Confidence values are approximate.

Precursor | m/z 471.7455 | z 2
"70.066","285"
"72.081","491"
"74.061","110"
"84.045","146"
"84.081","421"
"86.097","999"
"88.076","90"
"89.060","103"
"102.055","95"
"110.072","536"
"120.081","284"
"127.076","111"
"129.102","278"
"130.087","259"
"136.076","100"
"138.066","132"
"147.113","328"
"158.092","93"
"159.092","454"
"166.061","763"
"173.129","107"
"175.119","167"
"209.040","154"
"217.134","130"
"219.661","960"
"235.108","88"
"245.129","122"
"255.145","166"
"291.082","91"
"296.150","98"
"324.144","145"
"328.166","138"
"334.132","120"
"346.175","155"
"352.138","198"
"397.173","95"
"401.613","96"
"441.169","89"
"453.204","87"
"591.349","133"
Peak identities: immonium P = 70.066, immonium V = 72.081, immonium T = 74.061, immonium K-NH3 = 84.081, immonium H = 110.072, immonium F = 120.081, y1-H2O = 129.102, y1-NH3 = 130.087, a1 = 138.066, y1 = 147.113, immonium W = 159.092, b1 = 166.061, PF-CO internal = 217.134, PF internal = 245.129, a2 = 324.144, PFT-H2O internal = 328.166, b2-H2O = 334.132, PFT internal = 346.175, b2 = 352.138, y5 = 591.349
ID: (fo)-HWPFTVK - 0.85
Monoisotopic mass: 941.4759 Da
Error: +0.5 ppm
Intensity explained: 58%
Bonds covered: 3 of 6
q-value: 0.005
Protein: Heat shock 70 kDa protein (P11144)
Residues: 100-106
Protein's organism: Plasmodium falciparum

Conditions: The sample comes from Plasmodium falciparum 3D7. Recorded for this sample: genotype: episomal PfRbx1-myc expression; treatment: Myc-Trap immunoprecipitation; extract: anti-Myc immunoprecipitate eluate. The protease used was trypsin. Mass spectrometer: Q Exactive HF. Fragmentation method: HCD.